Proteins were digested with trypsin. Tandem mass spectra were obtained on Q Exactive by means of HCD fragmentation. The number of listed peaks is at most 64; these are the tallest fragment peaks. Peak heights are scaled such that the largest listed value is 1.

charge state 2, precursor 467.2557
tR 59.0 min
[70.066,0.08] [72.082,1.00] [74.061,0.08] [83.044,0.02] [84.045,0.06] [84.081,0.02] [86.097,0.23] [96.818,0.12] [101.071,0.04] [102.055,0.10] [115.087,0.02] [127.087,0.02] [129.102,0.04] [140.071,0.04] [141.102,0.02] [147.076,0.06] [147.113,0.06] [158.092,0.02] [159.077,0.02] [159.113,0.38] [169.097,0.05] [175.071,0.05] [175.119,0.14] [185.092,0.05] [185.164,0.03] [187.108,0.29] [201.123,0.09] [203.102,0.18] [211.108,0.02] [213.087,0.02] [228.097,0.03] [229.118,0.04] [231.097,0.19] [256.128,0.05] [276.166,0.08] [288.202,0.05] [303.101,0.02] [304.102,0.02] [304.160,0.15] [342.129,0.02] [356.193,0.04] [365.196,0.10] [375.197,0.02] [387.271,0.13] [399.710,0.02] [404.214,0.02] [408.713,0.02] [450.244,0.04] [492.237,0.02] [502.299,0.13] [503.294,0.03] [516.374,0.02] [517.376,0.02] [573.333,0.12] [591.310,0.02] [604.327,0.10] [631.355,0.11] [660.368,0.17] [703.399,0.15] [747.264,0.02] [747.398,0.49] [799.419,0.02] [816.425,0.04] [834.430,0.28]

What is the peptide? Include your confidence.
VSSSADVLR [confident, 99%]

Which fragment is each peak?
imm(V) at 72.082, imm(L/I) at 86.097, int. SS-28 at 147.076, y1-17 at 158.092, int. SA at 159.077, a2 at 159.113, b2-18 at 169.097, int. SS at 175.071, y1 at 175.119, b2 at 187.108, b3-18 at 256.128, y2 at 288.202, y7-18(2+) at 365.196, y3 at 387.271, y8-18(2+) at 408.713, y4 at 502.299, y5 at 573.333, y6 at 660.368, y7 at 747.398, y8-18 at 816.425, y8 at 834.430

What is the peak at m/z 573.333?
m/z 573.333 is due to y5, that is, the last 5 residues (ADVLR), charge 1+.

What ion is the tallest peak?
Assignment for m/z 72.082: imm(V), i.e. the immonium ion of valine.

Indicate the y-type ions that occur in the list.
y1, y2, y3, y4, y5, y6, y7 and y8.